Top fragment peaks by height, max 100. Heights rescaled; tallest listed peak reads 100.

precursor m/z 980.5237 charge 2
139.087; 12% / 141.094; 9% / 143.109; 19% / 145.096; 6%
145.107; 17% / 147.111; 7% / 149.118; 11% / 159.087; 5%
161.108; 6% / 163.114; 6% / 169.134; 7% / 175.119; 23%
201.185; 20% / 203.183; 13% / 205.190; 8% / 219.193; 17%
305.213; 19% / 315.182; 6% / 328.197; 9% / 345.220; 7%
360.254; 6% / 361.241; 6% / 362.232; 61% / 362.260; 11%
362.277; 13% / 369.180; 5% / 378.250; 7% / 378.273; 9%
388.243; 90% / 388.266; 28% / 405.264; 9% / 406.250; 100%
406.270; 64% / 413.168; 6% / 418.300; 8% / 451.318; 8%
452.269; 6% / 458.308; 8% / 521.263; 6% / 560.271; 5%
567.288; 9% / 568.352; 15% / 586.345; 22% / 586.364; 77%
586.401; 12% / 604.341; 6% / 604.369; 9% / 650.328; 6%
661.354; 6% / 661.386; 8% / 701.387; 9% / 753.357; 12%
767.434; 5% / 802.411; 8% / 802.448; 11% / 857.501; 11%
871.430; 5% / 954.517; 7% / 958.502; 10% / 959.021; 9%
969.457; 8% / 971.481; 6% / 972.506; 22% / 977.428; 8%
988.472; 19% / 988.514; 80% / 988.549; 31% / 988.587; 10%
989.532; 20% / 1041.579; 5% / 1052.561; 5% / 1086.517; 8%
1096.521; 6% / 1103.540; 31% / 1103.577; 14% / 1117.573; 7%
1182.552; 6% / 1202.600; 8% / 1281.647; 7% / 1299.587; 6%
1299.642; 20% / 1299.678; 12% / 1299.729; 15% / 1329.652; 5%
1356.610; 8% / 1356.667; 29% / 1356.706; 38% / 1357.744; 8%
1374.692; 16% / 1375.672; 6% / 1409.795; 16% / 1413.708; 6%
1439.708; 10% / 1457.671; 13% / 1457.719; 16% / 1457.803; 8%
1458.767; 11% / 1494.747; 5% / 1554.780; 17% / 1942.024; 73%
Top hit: [iTRAQ8plex]-TPTGPVDWTDQLGLR
Conf.: 99%
PTMs: an iTRAQ 8-plex tag on the N-terminus
Elemental formula: C80[13C]7H138N23[15N]O27
Theoretical neutral mass: 1959.0368 Da
Precursor error: -2.0 ppm
Backbone bonds with an ion: 13 of 14
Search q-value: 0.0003
Protein match: FACT complex subunit SSRP1 (TNKS1BP1, A0ABI7YJM3)
Protein positions: 1187-1201
Residues whose order the peaks leave open: G13-L14
Peak assignments: 175.119 -> y(1), 345.220 -> y(3), 458.308 -> y(4), 586.364 -> y(5), 701.387 -> y(6), 802.448 -> y(7), 988.514 -> y(8), 1103.540 -> y(9), 1202.600 -> y(10), 1299.678 -> y(11), 650.328 -> y(11)²⁺, 1356.706 -> y(12), 1457.719 -> y(13), 1554.780 -> y(14), 604.369 -> b(3), 661.386 -> b(4), 857.501 -> b(6), 1374.692 -> b(10), 328.197 -> y(3)-NH3, 971.481 -> y(8)-NH3, 1086.517 -> y(9)-NH3, 1281.647 -> y(11)-H2O, 1439.708 -> y(13)-H2O, 586.345 -> b(3)-H2O, 954.517 -> b(7)-H2O, 1356.667 -> b(10)-H2O, 378.273 -> a(1), 305.213 -> intact tag

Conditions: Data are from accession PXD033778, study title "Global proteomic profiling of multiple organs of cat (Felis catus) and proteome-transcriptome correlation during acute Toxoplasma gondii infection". Sample from Felis catus. Conditions of this sample: time: 7 days post-infection. The peptides come from proteins digested with trypsin. Acquisition instrument: TripleTOF 5600.